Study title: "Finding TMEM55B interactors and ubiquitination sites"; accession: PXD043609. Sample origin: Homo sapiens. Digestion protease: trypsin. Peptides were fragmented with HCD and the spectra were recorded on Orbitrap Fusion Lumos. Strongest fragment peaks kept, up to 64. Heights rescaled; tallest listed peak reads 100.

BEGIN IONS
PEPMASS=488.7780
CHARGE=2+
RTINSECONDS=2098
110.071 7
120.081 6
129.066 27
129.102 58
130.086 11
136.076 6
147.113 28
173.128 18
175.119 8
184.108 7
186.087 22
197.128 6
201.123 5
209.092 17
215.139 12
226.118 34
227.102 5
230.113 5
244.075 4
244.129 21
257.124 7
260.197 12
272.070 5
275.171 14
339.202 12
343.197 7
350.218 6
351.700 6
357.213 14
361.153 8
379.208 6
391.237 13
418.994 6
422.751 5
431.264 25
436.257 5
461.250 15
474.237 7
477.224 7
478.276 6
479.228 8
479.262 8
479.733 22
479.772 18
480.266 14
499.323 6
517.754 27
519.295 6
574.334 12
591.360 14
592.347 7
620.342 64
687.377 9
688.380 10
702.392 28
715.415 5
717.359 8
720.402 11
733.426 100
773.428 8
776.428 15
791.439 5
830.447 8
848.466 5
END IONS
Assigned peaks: 147.113 = y1, 260.197 = y2, 391.237 = y3, 519.295 = y4, 620.342 = y5, 733.426 = y6, 431.264 = y7²⁺, 244.129 = b2, 357.213 = b3, 717.359 = b6, 830.447 = b7, 129.102 = y1-H2O, 130.086 = y1-NH3, 715.415 = y6-H2O, 422.751 = y7-NH3²⁺, 226.118 = b2-H2O, 227.102 = b2-NH3, 339.202 = b3-H2O, 479.772 = precursor-H2O²⁺, 480.266 = precursor-NH3²⁺, 197.128 = internal-LT-H2O, 215.139 = internal-LT, 230.113 = internal-TQ, 343.197 = internal-LTQ, 361.153 = internal-TQM, 474.237 = internal-LTQM
Proposed peptide: DKLTQMLK
Confidence: near certain
Could also be: none in contention
Chemical formula: C42H77N11O13S | Calculated monoisotopic mass: 975.5423 Da | Error: -0.9 ppm | Matched intensity: 56% | Bond coverage: 7 of 7 | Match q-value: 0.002 | Protein match: Amyloid beta precursor protein binding family B member 1 (APBB1, O00213) | Position in protein: 471-478 | Precursor neutral mass: 975.541 Da | Residues the ladder does not order: none